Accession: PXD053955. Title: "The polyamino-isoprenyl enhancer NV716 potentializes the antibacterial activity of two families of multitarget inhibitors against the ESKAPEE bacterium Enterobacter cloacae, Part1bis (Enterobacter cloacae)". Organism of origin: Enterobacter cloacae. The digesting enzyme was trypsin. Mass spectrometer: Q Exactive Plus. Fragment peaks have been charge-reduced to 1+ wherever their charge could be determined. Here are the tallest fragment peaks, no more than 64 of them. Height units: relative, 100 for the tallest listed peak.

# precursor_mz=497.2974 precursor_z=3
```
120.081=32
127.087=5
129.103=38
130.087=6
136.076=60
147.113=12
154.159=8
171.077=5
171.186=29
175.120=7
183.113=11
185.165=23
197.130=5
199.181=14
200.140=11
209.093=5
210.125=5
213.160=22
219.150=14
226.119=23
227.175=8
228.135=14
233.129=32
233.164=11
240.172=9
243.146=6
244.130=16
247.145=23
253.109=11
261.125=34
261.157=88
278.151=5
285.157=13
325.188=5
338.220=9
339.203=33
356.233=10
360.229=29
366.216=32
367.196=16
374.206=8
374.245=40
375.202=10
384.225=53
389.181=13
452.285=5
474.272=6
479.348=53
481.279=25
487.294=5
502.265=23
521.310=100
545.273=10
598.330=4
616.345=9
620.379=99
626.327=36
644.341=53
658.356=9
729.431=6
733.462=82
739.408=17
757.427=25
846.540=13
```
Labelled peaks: 147.113 is y1+; 261.157 is y2+; 374.245 is y3+; 521.310 is y4+; 620.379 is y5+; 733.462 is y6+; 846.540 is y7+; 228.135 is b2+; 285.157 is b3+; 384.225 is b4+; 481.279 is b5+; 644.341 is b6+; 757.427 is b7+; 129.103 is y1-H2O+; 130.087 is y1-NH3+; 243.146 is y2-H2O+; 244.130 is y2-NH3+; 356.233 is y3-H2O+; 210.125 is b2-H2O+; 366.216 is b4-H2O+; 367.196 is b4-NH3+; 626.327 is b6-H2O+; 200.140 is a2+; 616.345 is a6+; 729.431 is a7+; 185.165 is internal IV-CO; 197.130 is internal VP; 199.181 is internal II-CO; 213.160 is internal IV; 219.150 is internal VF-CO; 227.175 is internal II; 233.129 is internal PY-CO; 247.145 is internal VF; 261.125 is internal PY; 360.229 is internal IVF; 374.206 is internal PYI; 375.202 is internal FLN; 474.272 is internal VFLN; 487.294 is internal PYII; 120.081 is imm(F); 136.076 is imm(Y)
Best hit: QVGVPYIIVFLNK
Chance of being right: 0.99
Chemical formula: C73H116N16O17
Precursor mass error: -0.0 ppm
Bonds covered: 11 of 12